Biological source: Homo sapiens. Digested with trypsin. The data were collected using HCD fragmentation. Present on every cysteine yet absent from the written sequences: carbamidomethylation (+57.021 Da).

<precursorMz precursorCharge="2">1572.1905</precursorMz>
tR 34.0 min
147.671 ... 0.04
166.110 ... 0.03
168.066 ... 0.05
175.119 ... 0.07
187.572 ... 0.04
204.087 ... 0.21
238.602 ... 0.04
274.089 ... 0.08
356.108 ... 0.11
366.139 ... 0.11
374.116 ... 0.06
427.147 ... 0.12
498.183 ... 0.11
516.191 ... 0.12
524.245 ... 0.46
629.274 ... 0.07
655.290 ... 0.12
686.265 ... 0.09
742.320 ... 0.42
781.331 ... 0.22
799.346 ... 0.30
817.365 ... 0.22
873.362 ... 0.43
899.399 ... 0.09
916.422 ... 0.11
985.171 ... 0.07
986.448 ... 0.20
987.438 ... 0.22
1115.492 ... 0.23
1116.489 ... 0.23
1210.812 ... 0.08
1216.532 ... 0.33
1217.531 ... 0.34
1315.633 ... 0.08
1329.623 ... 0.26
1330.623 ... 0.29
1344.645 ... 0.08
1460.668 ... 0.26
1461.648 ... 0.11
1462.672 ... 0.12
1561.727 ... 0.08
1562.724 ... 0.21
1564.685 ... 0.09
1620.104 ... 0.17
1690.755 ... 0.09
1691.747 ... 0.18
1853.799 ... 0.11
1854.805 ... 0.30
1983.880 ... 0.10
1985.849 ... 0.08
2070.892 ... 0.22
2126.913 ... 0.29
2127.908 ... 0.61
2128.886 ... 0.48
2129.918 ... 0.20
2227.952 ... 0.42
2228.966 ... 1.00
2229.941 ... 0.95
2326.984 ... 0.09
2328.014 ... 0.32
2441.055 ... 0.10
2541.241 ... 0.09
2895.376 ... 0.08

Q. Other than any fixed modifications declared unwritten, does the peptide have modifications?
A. No reportable modification.

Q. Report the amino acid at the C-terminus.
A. R (arginine).

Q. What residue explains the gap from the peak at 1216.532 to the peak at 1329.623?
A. The difference is 113.091, which corresponds to leucine or isoleucine (L/I), residue mass 113.084.

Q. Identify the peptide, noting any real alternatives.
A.
  EEDAASTLVTGSEYETMLTEIMSMGYER	99%

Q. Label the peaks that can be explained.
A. y1 (175.119); b3-H2O (356.108); b3 (374.116); b4-H2O (427.147); b5-H2O (498.183); b5 (516.191); y4 (524.245); y5 (655.290); b7-H2O (686.265); y6 (742.320); b8-H2O (799.346); b8 (817.365); y7 (873.362); b9 (916.422); y8 (986.448); y9 (1115.492); y9 isotope (1116.489); y10 (1216.532); y10 isotope (1217.531); y11 (1329.623); y11 isotope (1330.623); y12 (1460.668); y13 (1561.727); b15-H2O (1564.685); y14 (1690.755); y14 isotope (1691.747); y15 (1853.799); y18 (2126.913); y18 isotope (2127.908); y19 (2227.952); y19 isotope (2228.966); y20 (2326.984)